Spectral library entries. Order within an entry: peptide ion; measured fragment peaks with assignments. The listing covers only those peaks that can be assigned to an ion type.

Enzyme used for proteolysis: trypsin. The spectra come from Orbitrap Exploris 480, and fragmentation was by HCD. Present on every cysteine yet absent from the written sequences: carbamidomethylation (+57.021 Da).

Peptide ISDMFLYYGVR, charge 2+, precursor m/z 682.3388
- 120.081 (183) [imm F]
- 136.076 (153) [imm Y]
- 158.093 (49) [y1-NH3+]
- 173.128 (295) [a2+]
- 175.119 (275) [y1+]
- 183.113 (94) [b2-H2O+]
- 201.123 (210) [b2+]
- 203.066 (35) [internal SD]
- 219.080 (118) [internal DM-CO]
- 233.165 (70) [internal FL-CO]
- 247.075 (93) [internal DM]
- 251.122 (79) [internal MF-CO]
- 261.159 (102) [internal FL]
- 274.189 (37) [y2+]
- 277.157 (36) [internal LY]
- 279.116 (78) [internal MF]
- 298.140 (362) [b3-H2O+]
- 314.182 (78) [y3-NH3+]
- 316.150 (659) [b3+]
- 331.208 (171) [y3+]
- 334.106 (138) [internal SDM]
- 384.155 (38) [internal YYG]
- 392.198 (48) [internal MFL]
- 394.142 (90) [internal DMF]
- 477.244 (129) [y4-NH3+]
- 481.177 (77) [internal SDMF]
- 494.271 (359) [y4+]
- 507.228 (51) [internal DMFL]
- 566.266 (52) [a5+]
- 594.256 (48) [b5+]
- 640.311 (60) [y5-NH3+]
- 657.335 (770) [y5+]
- 770.420 (905) [y6+]
- 917.487 (999) [y7+]
- 1048.528 (401) [y8+]
- 1163.554 (557) [y9+]
- 1232.580 (48) [y10-H2O+]
- 1250.586 (510) [y10+]
Match probability: 0.99

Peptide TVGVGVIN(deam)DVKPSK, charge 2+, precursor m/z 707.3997
- 129.102 (626) [y1-H2O+]
- 147.113 (108) [y1+]
- 157.097 (114) [internal VG]
- 173.129 (999) [a2+]
- 201.123 (459) [b2+]
- 214.118 (128) [internal GVG]
- 234.145 (76) [y2+]
- 258.144 (632) [b3+]
- 313.186 (156) [y3-H2O+]
- 329.219 (202) [a4+]
- 330.128 (70) [internal N(deam)DV]
- 331.197 (420) [y3+]
- 357.217 (96) [b4+]
- 414.234 (91) [b5+]
- 443.216 (71) [internal VIN(deam)D]
- 459.292 (162) [y4+]
- 495.293 (127) [b6-H2O+]
- 529.301 (77) [y10++]
- 558.362 (174) [y5+]
- 607.345 (121) [y12++]
- 673.389 (108) [y6+]
- 788.415 (392) [y7+]
- 883.497 (77) [y8-H2O+]
- 901.498 (547) [y8+]
- 1000.571 (89) [y9+]
- 1057.591 (692) [y10+]
- 1156.655 (80) [y11+]
- 1213.680 (384) [y12+]
Match probability: 0.99

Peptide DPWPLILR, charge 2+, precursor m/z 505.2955
- 159.092 (631) [imm W]
- 175.119 (97) [y1+]
- 183.149 (25) [internal PL-CO]
- 185.092 (179) [a2+]
- 195.077 (28) [b2-H2O+]
- 211.144 (61) [internal PL]
- 213.087 (210) [b2+]
- 256.144 (44) [internal PW-CO]
- 271.177 (14) [y2-NH3+]
- 284.139 (45) [internal PW]
- 288.202 (27) [y2+]
- 306.216 (55) [y5++]
- 324.228 (41) [internal PLI]
- 381.157 (19) [b3-H2O+]
- 390.742 (15) [y6-NH3++]
- 399.167 (50) [b3+]
- 401.287 (53) [y3+]
- 514.372 (69) [y4+]
- 594.398 (40) [y5-NH3+]
- 611.424 (999) [y5+]
- 780.476 (27) [y6-NH3+]
- 797.504 (165) [y6+]
Match probability: 0.99